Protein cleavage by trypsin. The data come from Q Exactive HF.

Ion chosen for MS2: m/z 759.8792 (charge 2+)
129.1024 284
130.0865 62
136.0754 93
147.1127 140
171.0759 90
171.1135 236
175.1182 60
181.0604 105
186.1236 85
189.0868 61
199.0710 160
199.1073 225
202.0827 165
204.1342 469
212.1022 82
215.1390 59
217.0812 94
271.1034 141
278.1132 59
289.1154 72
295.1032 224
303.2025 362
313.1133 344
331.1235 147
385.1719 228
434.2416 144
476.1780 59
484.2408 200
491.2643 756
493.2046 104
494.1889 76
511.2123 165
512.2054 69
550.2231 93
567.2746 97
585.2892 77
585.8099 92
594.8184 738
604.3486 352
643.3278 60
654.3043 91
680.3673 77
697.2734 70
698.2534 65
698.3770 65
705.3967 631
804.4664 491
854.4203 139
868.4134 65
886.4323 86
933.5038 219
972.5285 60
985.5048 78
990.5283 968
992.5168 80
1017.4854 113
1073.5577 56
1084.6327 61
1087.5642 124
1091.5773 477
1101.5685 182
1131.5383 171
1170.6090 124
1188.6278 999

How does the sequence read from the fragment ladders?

The precursor's neutral mass is 1517.744 Da, given m/z 759.8792 and charge 2+.

With water plus a proton (19.018) as the starting point, the y ladder from the C-terminus reads:
y1 147.1127: +128.0949 = K
y2 204.1342: +57.0215 = G
y3 303.2025: +99.0683 = V
y4 434.2416: +131.0391 = M
y5 491.2643: +57.0227 = G
y6 604.3486: +113.0843 = L/I
y7 705.3967: +101.0481 = T
y8 804.4664: +99.0697 = V
y9 933.5038: +129.0374 = E
y10 990.5283: +57.0245 = G
y11 1091.5773: +101.0490 = T
y12 1188.6278: +97.0505 = P
The last y ion falls 330.12 short of MH+, which corresponds to an unassigned stretch

b series from the N-terminal end, starting value H+ (1.007):
b2 217.0812: +216.0739 = a gap that could be C + L/I, or D + T, or E + S
b3 331.1235: +114.0423 = N

Reading, N- to C-terminus: <216.0739>NPTGEVTLGMVGK (unresolved stretches are given as masses). Mass does not tell L from I, so L stands for either.

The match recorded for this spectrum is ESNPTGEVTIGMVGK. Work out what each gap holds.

216.0739 Da is ES, whose residues add up to 216.075.
Whole peptide: calculated 1517.740 Da, measured 1517.744.

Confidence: 99%
Peak assignments: 1188.63 [y12] | 990.53 [y10] | 491.26 [y5] | 594.82 [y12^2] | 705.40 [y7] | 804.47 [y8] | 1091.58 [y11] | 204.13 [y2] | 303.20 [y3] | 604.35 [y6] | 313.11 [b3-H2O] | 129.10 [y1-H2O] | 171.11 [int. IG] | 385.17 [int. PTGE] | 199.11 [int. PT] | 933.50 [y9] | 484.24 [int. PTGEV] | 511.21 [b5-H2O] | 202.08 [int. SN] | 199.07 [b2-H2O] | 331.12 [b3] | 434.24 [y4] | 147.11 [y1] | 1170.61 [y12-H2O] | 217.08 [b2] | 585.81 [y12-H2O^2] | 186.12 [y2-H2O] | 212.10 [int. NP] | 585.29 [int. PTGEVT] | 697.27 [b7-H2O] | 130.09 [y1-NH3] | 189.09 [a2] | 643.33 [y13-NH3^2] | 215.14 [int. TI] | 1073.56 [y11-H2O]